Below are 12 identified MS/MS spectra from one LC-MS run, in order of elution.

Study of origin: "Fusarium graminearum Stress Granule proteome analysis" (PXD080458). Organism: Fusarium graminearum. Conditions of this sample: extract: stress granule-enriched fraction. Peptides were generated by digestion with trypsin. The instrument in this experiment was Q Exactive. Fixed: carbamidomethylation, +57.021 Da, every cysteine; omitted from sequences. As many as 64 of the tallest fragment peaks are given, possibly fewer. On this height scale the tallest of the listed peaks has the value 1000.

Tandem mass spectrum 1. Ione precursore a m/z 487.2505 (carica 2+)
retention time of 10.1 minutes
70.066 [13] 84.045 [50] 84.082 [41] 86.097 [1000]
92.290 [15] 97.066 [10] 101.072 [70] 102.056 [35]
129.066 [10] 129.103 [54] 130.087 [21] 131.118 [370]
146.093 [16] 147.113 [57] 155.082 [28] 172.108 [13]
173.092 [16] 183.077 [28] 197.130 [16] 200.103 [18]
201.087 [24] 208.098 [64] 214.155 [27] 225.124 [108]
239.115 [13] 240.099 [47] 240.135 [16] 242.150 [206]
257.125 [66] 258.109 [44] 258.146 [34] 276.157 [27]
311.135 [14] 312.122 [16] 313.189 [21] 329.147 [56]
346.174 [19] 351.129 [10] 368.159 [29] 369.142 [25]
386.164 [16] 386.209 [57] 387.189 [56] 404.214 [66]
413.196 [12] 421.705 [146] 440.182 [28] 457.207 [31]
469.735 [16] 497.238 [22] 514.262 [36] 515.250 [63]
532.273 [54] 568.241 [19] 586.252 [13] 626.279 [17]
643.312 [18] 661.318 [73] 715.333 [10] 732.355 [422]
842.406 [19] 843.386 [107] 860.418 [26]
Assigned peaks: {"imm. E-H2O": 84.05, "imm. K-NH3": 84.08, "imm. L/I": 86.10, "imm. Q": 101.07, "imm. E": 102.06, "y1-H2O": 129.10, "y1-NH3": 130.09, "y1": 147.11, "internal-QA-CO": 172.11, "internal-AE-CO": 173.09, "internal-AE-H2O": 183.08, "internal-QA": 200.10, "internal-AE": 201.09, "a2": 214.16, "b2-NH3": 225.12, "internal-EQ-H2O": 240.10, "b2": 242.15, "internal-QQ": 257.13, "internal-EQ": 258.11, "y2-H2O": 258.15, "y2": 276.16, "internal-QAE-H2O": 311.14, "b3": 313.19, "internal-QAE": 329.15, "y3-H2O": 386.21, "y3-NH3": 387.19, "y3": 404.21, "y7-H2O++": 421.71, "internal-QAEQ": 457.21, "y4-H2O": 514.26, "y4-NH3": 515.25, "y4": 532.27, "y5-H2O": 643.31, "y5": 661.32, "y6-NH3": 715.33, "y6": 732.36, "y7-H2O": 842.41, "y7-NH3": 843.39, "y7": 860.42}
Peptide call: LQAEQQEK
How sure: 0.99
Mass error: -1.2 ppm
Bond coverage: 7 of 7
Species: Gibberella zeae
Order not shown by the fragments: none

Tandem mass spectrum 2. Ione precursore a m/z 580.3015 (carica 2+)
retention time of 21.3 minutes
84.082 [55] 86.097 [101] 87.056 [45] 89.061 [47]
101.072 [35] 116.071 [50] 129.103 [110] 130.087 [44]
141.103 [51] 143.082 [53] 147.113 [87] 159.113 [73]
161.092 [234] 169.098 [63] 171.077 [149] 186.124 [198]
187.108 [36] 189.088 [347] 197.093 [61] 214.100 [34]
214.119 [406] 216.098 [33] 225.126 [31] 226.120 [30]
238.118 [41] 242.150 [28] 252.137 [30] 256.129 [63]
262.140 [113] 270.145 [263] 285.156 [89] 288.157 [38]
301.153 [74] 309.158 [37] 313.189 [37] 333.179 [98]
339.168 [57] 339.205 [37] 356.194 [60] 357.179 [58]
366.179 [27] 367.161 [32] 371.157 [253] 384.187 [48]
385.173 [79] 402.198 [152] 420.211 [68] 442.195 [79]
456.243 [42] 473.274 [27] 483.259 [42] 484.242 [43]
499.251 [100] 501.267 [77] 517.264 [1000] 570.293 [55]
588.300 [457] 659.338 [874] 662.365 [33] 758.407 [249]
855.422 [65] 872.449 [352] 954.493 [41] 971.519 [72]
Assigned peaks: {"imm. K-NH3": 84.08, "imm. N": 87.06, "y1-H2O": 129.10, "y1-NH3": 130.09, "internal-AP-CO": 141.10, "internal-AA": 143.08, "y1": 147.11, "internal-SV-CO": 159.11, "a2": 161.09, "internal-AP": 169.10, "b2-H2O": 171.08, "internal-VN-CO": 186.12, "internal-SV": 187.11, "b2": 189.09, "internal-VN": 214.12, "internal-APS-H2O": 238.12, "internal-VAA": 242.15, "internal-APS": 256.13, "y2": 262.14, "b3-H2O": 270.15, "internal-NVA": 285.16, "b3": 288.16, "internal-SVN": 301.15, "internal-VNV": 313.19, "y3": 333.18, "internal-VAAP": 339.21, "internal-NVAA": 356.19, "internal-PSAD": 371.16, "b4-H2O": 384.19, "b4-NH3": 385.17, "b4": 402.20, "y4": 420.21, "a5": 473.27, "b5-H2O": 483.26, "b5-NH3": 484.24, "y5-H2O": 499.25, "b5": 501.27, "y5": 517.26, "y6-H2O": 570.29, "y6": 588.30, "y7": 659.34, "y8": 758.41, "y9-NH3": 855.42, "y9": 872.45, "y10-NH3": 954.49, "y10": 971.52}
Peptide call: TSVNVAAPSADK
How sure: 0.99
Mass error: +0.3 ppm
Bond coverage: 10 of 11
Order not shown by the fragments: T1-S2

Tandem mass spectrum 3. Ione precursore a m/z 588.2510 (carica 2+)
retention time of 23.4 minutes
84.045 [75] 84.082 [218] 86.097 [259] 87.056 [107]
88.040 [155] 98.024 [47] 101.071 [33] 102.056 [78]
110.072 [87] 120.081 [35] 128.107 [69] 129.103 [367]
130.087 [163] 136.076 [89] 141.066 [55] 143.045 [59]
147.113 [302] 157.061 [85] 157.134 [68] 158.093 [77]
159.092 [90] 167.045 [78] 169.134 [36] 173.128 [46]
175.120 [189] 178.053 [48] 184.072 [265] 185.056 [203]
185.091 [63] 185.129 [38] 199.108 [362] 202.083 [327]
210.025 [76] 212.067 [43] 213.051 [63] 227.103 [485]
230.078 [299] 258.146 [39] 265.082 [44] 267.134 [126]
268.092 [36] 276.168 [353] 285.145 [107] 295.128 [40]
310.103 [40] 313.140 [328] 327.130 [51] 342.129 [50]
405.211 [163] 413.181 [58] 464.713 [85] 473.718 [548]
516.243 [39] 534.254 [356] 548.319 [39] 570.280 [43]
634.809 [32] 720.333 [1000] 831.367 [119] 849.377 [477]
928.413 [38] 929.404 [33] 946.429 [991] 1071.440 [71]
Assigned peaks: {"imm. E-H2O": 84.05, "a1": 87.06, "imm. D": 88.04, "imm. E": 102.06, "y1-NH3": 158.09, "imm. W": 159.09, "y1": 175.12, "internal-PE-CO": 199.11, "a2": 202.08, "b2-H2O": 212.07, "b2-NH3": 213.05, "internal-PE": 227.10, "b2": 230.08, "y2": 276.17, "b3-NH3": 310.10, "b3": 327.13, "internal-DPE": 342.13, "y3": 405.21, "internal-PEW": 413.18, "y7-H2O++": 464.71, "y7++": 473.72, "y4-H2O": 516.24, "y4": 534.25, "y5": 720.33, "y6-H2O": 831.37, "y6": 849.38, "y7-H2O": 928.41, "y7-NH3": 929.40, "y7": 946.43}
Peptide call: NDPEWEETR
How sure: 0.99
Mass error: -1.4 ppm
Bond coverage: 7 of 8
Species: Gibberella zeae
Order not shown by the fragments: N1-D2

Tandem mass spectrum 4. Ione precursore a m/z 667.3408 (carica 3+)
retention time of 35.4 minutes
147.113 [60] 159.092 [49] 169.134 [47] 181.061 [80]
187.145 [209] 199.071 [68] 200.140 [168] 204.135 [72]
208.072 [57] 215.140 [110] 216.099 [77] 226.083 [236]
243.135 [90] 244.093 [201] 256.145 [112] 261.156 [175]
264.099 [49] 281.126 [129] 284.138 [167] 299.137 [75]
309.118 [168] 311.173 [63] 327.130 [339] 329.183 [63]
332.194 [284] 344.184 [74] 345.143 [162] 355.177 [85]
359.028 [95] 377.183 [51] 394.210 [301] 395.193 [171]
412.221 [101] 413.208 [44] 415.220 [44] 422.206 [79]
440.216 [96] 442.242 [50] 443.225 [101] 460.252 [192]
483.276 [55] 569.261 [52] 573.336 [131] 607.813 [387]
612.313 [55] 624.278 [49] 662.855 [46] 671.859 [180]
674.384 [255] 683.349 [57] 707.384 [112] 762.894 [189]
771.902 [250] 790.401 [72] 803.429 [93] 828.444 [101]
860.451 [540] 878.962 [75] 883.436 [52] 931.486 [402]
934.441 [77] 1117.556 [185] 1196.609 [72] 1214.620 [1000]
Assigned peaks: {"y1": 147.11, "imm. W": 159.09, "internal-TI-CO": 187.15, "internal-AK": 200.14, "y2": 204.14, "internal-TI": 215.14, "a2": 216.10, "b2-H2O": 226.08, "internal-IE": 243.14, "b2": 244.09, "internal-PW-CO": 256.15, "y3": 261.16, "internal-PW": 284.14, "b3-H2O": 327.13, "y7-NH3++": 329.18, "y4": 332.19, "internal-TIE": 344.18, "b3": 345.14, "internal-PWA": 355.18, "internal-TIEA": 415.22, "b4-H2O": 440.22, "y5-NH3": 443.23, "y5": 460.25, "b5-H2O": 569.26, "y6": 573.34, "y12++": 607.81, "y13-H2O++": 662.86, "y13++": 671.86, "y7": 674.38, "y14++": 707.38, "y15-H2O++": 762.89, "y15++": 771.90, "y8": 803.43, "y16++": 828.44, "y9": 860.45, "y17++": 878.96, "y10": 931.49, "y12-H2O": 1196.61, "y12": 1214.62}
Peptide call: ENTIEAKPWAGETLQAGGK
How sure: 0.99
Mass error: -0.2 ppm
Bond coverage: 16 of 18
Order not shown by the fragments: E1-N2, P8-W9

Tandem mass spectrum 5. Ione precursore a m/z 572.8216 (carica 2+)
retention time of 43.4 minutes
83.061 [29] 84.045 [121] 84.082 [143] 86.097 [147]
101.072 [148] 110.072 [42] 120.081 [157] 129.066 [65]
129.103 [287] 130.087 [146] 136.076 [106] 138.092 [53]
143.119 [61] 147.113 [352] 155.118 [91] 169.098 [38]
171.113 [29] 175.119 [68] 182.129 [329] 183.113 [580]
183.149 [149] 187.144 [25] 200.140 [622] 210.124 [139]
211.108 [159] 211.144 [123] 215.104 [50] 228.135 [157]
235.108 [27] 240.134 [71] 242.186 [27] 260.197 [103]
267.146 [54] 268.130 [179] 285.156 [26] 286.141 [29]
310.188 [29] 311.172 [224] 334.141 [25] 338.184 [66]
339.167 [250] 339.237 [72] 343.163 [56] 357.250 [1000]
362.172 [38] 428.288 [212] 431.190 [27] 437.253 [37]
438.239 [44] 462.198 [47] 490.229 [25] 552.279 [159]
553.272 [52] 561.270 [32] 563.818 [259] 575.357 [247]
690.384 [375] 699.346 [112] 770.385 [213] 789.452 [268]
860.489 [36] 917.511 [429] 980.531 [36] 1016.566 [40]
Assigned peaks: {"imm. Q-NH3": 84.05, "imm. K-NH3": 84.08, "imm. L/I": 86.10, "a1": 101.07, "imm. F": 120.08, "internal-GA": 129.07, "y1-H2O": 129.10, "y1-NH3": 130.09, "internal-AV-CO": 143.12, "y1": 147.11, "internal-AP": 169.10, "internal-AV": 171.11, "internal-PL-CO": 183.15, "a2": 200.14, "b2-H2O": 210.12, "b2-NH3": 211.11, "internal-PL": 211.14, "internal-VD": 215.10, "b2": 228.14, "y2-H2O": 242.19, "y2": 260.20, "b3-H2O": 267.15, "b3-NH3": 268.13, "b3": 285.16, "internal-AVD": 286.14, "internal-DFA": 334.14, "b4-H2O": 338.18, "b4-NH3": 339.17, "y3-H2O": 339.24, "internal-GAVD": 343.16, "y3": 357.25, "internal-VDF": 362.17, "y4": 428.29, "internal-DFAP": 431.19, "b5-H2O": 437.25, "b5-NH3": 438.24, "b6-H2O": 552.28, "prec-H2O++": 563.82, "y5": 575.36, "y6": 690.38, "b7-H2O": 699.35, "b8-H2O": 770.39, "y7": 789.45, "y8": 860.49, "y9": 917.51, "b10-H2O": 980.53}
Peptide call: QVGAVDFAPLK
How sure: 0.99
Mass error: -0.1 ppm
Bond coverage: 9 of 10
Species: Gibberella zeae
Order not shown by the fragments: Q1-V2

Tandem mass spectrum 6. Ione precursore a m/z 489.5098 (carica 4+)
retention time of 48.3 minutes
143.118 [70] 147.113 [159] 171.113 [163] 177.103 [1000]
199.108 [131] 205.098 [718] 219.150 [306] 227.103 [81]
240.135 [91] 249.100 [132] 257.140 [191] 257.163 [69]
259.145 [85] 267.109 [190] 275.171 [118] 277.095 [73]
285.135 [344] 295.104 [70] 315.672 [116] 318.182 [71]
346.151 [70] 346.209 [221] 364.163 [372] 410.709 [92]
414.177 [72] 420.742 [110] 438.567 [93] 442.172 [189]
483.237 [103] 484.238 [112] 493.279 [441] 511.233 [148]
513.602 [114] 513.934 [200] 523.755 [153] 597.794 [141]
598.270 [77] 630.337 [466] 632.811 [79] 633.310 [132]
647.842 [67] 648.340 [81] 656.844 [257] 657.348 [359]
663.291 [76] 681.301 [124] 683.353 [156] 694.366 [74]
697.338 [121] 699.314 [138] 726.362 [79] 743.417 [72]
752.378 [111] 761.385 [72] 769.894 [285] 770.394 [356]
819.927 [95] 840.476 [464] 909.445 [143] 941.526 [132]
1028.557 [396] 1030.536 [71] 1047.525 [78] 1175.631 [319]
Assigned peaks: {"a2": 143.12, "y1": 147.11, "b2": 171.11, "y2-H2O": 257.16, "y2": 275.17, "y5++": 315.67, "b3": 318.18, "internal-PEH-H2O": 346.15, "y3": 346.21, "internal-PEH": 364.16, "internal-EHF": 414.18, "y7++": 420.74, "y4": 493.28, "internal-PEHF": 511.23, "y13+++": 513.60, "y13+++ M+1": 513.93, "y5": 630.34, "y11-H2O++": 647.84, "y11-H2O++ M+1": 648.34, "y11++": 656.84, "y11++ M+1": 657.35, "internal-PLHFAQ": 694.37, "internal-PEHFST": 699.31, "y6": 743.42, "y13-NH3++": 761.39, "y13++": 769.89, "y13++ M+1": 770.39, "y7": 840.48, "y8": 941.53, "y9": 1028.56, "y10": 1175.63}
Peptide call: IGFVPEHFSTPLHFAQK
How sure: 0.99
Mass error: -0.0 ppm
Bond coverage: 14 of 16
Order not shown by the fragments: I1-G2, P5-E6

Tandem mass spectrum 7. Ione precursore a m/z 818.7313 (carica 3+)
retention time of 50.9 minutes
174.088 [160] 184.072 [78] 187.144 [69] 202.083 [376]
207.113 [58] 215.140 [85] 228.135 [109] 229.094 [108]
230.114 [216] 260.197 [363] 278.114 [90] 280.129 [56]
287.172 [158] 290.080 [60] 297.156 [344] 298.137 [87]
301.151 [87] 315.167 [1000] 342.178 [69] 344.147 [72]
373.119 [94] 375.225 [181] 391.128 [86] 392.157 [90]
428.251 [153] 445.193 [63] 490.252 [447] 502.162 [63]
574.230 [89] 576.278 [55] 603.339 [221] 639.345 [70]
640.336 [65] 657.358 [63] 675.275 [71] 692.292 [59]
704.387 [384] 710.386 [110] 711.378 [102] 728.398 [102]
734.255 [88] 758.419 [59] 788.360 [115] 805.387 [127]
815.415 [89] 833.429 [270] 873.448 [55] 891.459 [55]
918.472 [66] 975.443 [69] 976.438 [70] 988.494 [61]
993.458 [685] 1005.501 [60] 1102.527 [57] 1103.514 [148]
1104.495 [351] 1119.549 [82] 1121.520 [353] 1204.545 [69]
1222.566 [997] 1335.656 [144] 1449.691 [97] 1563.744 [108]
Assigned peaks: {"a2": 174.09, "b2-H2O": 184.07, "internal-LT-CO": 187.14, "b2": 202.08, "internal-LT": 215.14, "internal-NL": 228.14, "internal-NN": 229.09, "internal-TQ": 230.11, "y2": 260.20, "internal-YN": 278.11, "a3": 287.17, "internal-CE": 290.08, "b3-H2O": 297.16, "b3-NH3": 298.14, "internal-TGAA": 301.15, "b3": 315.17, "internal-NNL": 342.18, "internal-IDD": 344.15, "internal-CET-H2O": 373.12, "y3": 375.23, "internal-CET": 391.13, "internal-YNN": 392.16, "b4": 428.25, "internal-TIDD": 445.19, "y4": 490.25, "y5": 603.34, "b7-H2O": 639.35, "b7-NH3": 640.34, "b7": 657.36, "y6": 704.39, "b8-H2O": 710.39, "b8": 728.40, "y7-H2O": 815.42, "y7": 833.43, "b9-H2O": 873.45, "b9": 891.46, "y8-H2O": 975.44, "y8-NH3": 976.44, "y8": 993.46, "b10": 1005.50, "b11-NH3": 1102.53, "y9-H2O": 1103.51, "y9-NH3": 1104.50, "b11": 1119.55, "y9": 1121.52, "y10-H2O": 1204.55, "y10": 1222.57, "y11": 1335.66, "y12": 1449.69, "y13": 1563.74}
Peptide call: NSLLTGAAYNNLTQCETIDDLK
How sure: 0.99
Mass error: -1.0 ppm
Bond coverage: 17 of 21
Species: Gibberella zeae
Order not shown by the fragments: N1-S2, T5-A7, L21-K22

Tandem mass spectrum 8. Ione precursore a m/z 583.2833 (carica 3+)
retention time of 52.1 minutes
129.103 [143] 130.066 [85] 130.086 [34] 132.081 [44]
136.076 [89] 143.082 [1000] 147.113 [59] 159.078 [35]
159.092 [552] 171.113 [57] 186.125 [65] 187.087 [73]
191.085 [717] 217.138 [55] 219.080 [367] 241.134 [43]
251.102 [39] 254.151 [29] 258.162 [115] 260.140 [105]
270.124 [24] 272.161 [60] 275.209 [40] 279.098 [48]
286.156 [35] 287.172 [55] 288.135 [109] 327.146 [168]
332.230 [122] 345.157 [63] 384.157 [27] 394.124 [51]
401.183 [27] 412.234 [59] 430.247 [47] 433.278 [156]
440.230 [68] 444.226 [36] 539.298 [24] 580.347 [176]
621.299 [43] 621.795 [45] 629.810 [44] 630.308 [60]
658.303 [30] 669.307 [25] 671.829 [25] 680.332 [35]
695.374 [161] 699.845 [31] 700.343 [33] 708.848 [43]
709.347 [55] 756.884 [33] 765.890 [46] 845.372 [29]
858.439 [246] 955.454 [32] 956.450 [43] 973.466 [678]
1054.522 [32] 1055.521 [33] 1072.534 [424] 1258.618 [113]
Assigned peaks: {"y1-H2O": 129.10, "y1-NH3": 130.09, "imm. Y": 136.08, "y1": 147.11, "internal-GT": 159.08, "imm. W": 159.09, "internal-LG": 171.11, "internal-GK": 186.13, "a2": 191.09, "b2": 219.08, "internal-DY-CO": 251.10, "internal-LGT-H2O": 254.15, "internal-WV-CO": 258.16, "internal-TW-CO": 260.14, "internal-TW-H2O": 270.12, "internal-LGT": 272.16, "y2": 275.21, "internal-DY": 279.10, "internal-WV": 286.16, "internal-TGK": 287.17, "internal-TW": 288.14, "internal-GTW-H2O": 327.15, "y3": 332.23, "internal-GTW": 345.16, "internal-DYD": 394.12, "internal-WVD": 401.18, "y4": 433.28, "internal-GTWV": 444.23, "y5": 580.35, "y10-NH3++": 621.30, "y10-NH3++ M+1": 621.80, "y10++": 629.81, "y10++ M+1": 630.31, "b6-H2O": 658.30, "y11++": 680.33, "y6": 695.37, "y12-H2O++": 699.85, "y12-H2O++ M+1": 700.34, "y12++": 708.85, "y12++ M+1": 709.35, "y7": 858.44, "y8-H2O": 955.45, "y8": 973.47, "y9-H2O": 1054.52, "y9-H2O M+1": 1055.52, "y9": 1072.53, "y10": 1258.62}
Peptide call: SMLGTWVDYDFTGKK
How sure: 0.99
Mass error: -0.4 ppm
Bond coverage: 13 of 14
Species: Gibberella zeae
Order not shown by the fragments: S1-M2

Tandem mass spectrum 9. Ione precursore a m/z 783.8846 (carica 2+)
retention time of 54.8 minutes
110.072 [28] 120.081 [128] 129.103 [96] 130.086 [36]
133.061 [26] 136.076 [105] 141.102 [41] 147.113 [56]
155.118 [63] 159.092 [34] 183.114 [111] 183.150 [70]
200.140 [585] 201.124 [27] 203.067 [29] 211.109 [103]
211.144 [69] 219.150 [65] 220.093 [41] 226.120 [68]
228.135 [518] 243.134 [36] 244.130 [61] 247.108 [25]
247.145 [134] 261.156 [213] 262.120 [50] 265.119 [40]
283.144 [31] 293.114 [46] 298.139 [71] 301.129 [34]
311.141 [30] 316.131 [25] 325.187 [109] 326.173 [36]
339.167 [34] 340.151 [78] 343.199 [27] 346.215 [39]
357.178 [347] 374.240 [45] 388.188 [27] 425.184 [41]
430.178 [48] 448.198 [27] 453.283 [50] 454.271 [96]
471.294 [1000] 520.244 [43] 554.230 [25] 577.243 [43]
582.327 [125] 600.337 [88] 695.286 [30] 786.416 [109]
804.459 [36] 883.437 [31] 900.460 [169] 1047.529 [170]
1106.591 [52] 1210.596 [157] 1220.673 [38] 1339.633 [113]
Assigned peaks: {"imm. F": 120.08, "y1-H2O": 129.10, "y1-NH3": 130.09, "imm. Y": 136.08, "y1": 147.11, "imm. W": 159.09, "internal-PL-CO": 183.15, "a2": 200.14, "b2-NH3": 211.11, "internal-PL": 211.14, "b2": 228.14, "internal-LE": 243.13, "y2-NH3": 244.13, "y2": 261.16, "internal-FN": 262.12, "internal-EY-CO": 265.12, "internal-YF-CO": 283.14, "internal-EY": 293.11, "internal-NW": 301.13, "internal-YF": 311.14, "internal-WE": 316.13, "internal-PLN": 325.19, "b3-H2O": 339.17, "b3-NH3": 340.15, "b3": 357.18, "y3": 374.24, "internal-YFN": 425.18, "internal-FNW": 448.20, "y4-H2O": 453.28, "y4-NH3": 454.27, "y4": 471.29, "b4": 520.24, "internal-EYFN": 554.23, "internal-FNWE": 577.24, "y5-H2O": 582.33, "y5": 600.34, "y6": 786.42, "y7-NH3": 883.44, "y7": 900.46, "y8": 1047.53, "y9": 1210.60, "y10": 1339.63}
Peptide call: NLEYFNWEPLNK
How sure: 0.99
Mass error: +2.0 ppm
Bond coverage: 10 of 11
Species: Gibberella zeae
Order not shown by the fragments: N1-L2

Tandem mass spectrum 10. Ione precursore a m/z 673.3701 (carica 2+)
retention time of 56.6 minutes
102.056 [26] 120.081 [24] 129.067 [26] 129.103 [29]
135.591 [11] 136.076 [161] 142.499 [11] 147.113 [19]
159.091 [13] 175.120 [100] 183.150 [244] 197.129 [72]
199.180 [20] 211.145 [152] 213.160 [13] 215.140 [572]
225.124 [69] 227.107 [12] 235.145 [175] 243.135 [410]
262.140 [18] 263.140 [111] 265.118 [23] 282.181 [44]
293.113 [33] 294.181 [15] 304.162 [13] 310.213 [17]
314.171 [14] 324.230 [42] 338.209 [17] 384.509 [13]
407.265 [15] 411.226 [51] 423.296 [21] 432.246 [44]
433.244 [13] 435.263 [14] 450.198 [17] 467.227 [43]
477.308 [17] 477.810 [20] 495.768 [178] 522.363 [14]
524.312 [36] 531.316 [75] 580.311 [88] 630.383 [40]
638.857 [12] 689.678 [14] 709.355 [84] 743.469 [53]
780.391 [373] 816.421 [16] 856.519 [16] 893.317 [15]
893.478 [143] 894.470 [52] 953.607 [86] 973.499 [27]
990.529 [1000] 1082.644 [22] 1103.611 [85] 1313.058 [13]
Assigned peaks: {"a1": 102.06, "imm. Y": 136.08, "y1": 175.12, "internal-IP-CO": 183.15, "internal-IP": 211.15, "a2": 215.14, "b2-H2O": 225.12, "b2": 243.14, "internal-YE-CO": 265.12, "internal-PLA": 282.18, "internal-YE": 293.11, "y2": 304.16, "internal-LAE": 314.17, "internal-IIP": 324.23, "b3-H2O": 338.21, "internal-PLAE": 411.23, "b4-H2O": 435.26, "y3-NH3": 450.20, "y3": 467.23, "y8++": 495.77, "internal-PLAEL": 524.31, "y4": 580.31, "y5": 709.36, "y6": 780.39, "y7": 893.48, "y8-NH3": 973.50, "y8": 990.53, "y9": 1103.61}
Peptide call: EIIPLAELYER
How sure: 0.99
Mass error: -2.4 ppm
Bond coverage: 9 of 10
Order not shown by the fragments: E1-I2
Apparently also in the isolation window: VYEPLLVVGLDK [z=2] - y1 147.11, y2 262.14, b2 263.14, y4 432.25, y5 531.32, y6 630.38, y7 743.47, y9 953.61, y10 1082.64

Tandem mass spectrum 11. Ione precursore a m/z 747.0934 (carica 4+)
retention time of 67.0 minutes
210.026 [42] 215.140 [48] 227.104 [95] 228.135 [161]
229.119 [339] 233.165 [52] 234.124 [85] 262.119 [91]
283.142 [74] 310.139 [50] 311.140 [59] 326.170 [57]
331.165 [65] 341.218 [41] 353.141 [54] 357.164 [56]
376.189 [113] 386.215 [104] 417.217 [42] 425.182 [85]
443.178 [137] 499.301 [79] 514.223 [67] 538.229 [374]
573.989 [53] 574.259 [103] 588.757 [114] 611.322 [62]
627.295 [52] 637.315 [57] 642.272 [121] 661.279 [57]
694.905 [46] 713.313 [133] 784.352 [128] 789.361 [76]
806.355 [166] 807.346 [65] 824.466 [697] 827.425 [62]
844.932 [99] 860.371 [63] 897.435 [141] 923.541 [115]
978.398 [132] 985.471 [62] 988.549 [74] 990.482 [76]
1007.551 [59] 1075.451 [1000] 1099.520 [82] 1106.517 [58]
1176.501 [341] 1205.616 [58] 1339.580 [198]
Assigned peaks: {"internal-PE": 227.10, "internal-LN": 228.14, "b2": 229.12, "internal-NF-CO": 234.12, "internal-NF": 262.12, "internal-FY": 311.14, "internal-ILN": 341.22, "b3": 376.19, "internal-NFY": 425.18, "internal-PETD": 443.18, "y9++": 538.23, "y4": 574.26, "y10++": 588.76, "internal-PETDAQ": 642.27, "y11-H2O++": 661.28, "y6": 806.36, "y8": 978.40, "y9": 1075.45, "y10": 1176.50, "y11": 1339.58}
Peptide call: DLFPETDAQAAILNFYTPGDTMMMHR
How sure: 0.90
Mass error: -2.1 ppm
Bond coverage: 8 of 25
Order not shown by the fragments: D1-L2, P4-F15, G19-D20, T21-M22, M23-R26

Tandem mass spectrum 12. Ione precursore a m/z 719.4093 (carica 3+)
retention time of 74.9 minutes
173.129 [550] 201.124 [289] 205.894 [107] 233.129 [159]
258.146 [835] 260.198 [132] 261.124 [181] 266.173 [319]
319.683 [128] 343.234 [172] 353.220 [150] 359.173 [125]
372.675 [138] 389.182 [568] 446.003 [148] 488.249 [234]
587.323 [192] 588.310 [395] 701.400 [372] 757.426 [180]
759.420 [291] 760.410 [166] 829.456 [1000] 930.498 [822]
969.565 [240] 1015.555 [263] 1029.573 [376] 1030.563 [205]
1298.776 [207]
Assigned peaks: {"a2": 173.13, "b2": 201.12, "internal-PY-CO": 233.13, "b3": 258.15, "internal-PY": 261.12, "b4-H2O": 353.22, "internal-PYQ": 389.18, "internal-PYQV": 488.25, "internal-PYQVV": 587.32, "y6": 588.31, "y7": 701.40, "y9": 829.46, "y10": 930.50, "y11": 1029.57}
Peptide call: SLGLPYQVVGIVTGALNNAAAK
How sure: 0.90
Mass error: +2.8 ppm
Bond coverage: 7 of 21
Species: Gibberella zeae
Order not shown by the fragments: S1-L2, L4-I11, G14-A15, N17-K22